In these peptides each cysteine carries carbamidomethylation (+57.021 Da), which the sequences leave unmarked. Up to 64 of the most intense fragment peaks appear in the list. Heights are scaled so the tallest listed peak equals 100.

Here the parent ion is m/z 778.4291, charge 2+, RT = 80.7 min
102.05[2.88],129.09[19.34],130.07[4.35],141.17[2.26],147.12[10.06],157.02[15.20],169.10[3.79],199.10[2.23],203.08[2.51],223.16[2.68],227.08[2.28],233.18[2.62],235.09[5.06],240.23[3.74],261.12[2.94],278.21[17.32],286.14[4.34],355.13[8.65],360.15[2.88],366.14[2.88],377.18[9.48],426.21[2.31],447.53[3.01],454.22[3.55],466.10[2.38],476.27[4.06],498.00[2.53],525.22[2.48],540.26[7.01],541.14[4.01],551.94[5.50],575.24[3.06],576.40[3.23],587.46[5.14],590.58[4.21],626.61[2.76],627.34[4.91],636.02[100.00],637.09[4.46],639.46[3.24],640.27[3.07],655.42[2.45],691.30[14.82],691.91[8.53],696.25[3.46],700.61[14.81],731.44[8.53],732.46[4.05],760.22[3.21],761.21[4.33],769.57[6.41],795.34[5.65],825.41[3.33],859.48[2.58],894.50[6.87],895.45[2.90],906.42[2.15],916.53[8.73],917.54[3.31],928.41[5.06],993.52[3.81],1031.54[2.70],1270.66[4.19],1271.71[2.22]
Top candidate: GVEPAADGKGVVVVMK
ID confidence: very strong, 99%
Modified residues: none; Elemental formula: C68H118N18O21S; Monoisotopic mass: 1554.8440 Da; Error: -0.2 ppm; Share of listed intensity explained: 69%; Bonds covered: 13 of 15; From protein: Large ribosomal subunit protein eL28 (Rpl28, P41105); Location: 50-65; Neutral mass: 1554.844 Da; Stretches of unproven order: G1-V2, G10-V11
Matched peaks:
ion	m/z
y13^2	636.02
a2 or y1-18	129.09
y2	278.21
b2	157.02
y14-18^2	691.30
y14^2	700.61
y1	147.12
y3	377.18
y9	916.53
a4	355.13
y7	731.44
prec-18^2	769.57
y11^2	551.94
y12^2	587.46
b3	286.14
y13	1270.66
y4	476.27
y7 isotope	732.46
b5	454.22
b9	825.41
y9 isotope	917.54
y5	575.24
y2-17	261.12
y3-17	360.15
y10	1031.54
y8	859.48
b6	525.22
a5	426.21
y13 isotope	1271.71

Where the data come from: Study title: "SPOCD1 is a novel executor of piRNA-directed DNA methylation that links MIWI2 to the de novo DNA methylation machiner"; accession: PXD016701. The sample under study is from Mus musculus. Sample details: material: foetal testis; time: embryonic day 16.5; genotype: Spocd1 HA-tagged (Spocd1HA/+); treatment: benzonase; extract: anti-HA immunoprecipitation. For digestion, trypsin was used. Instrument: Orbitrap Fusion Lumos; fragmentation: HCD. The fragment scans are low resolution (about ±0.5 m/z).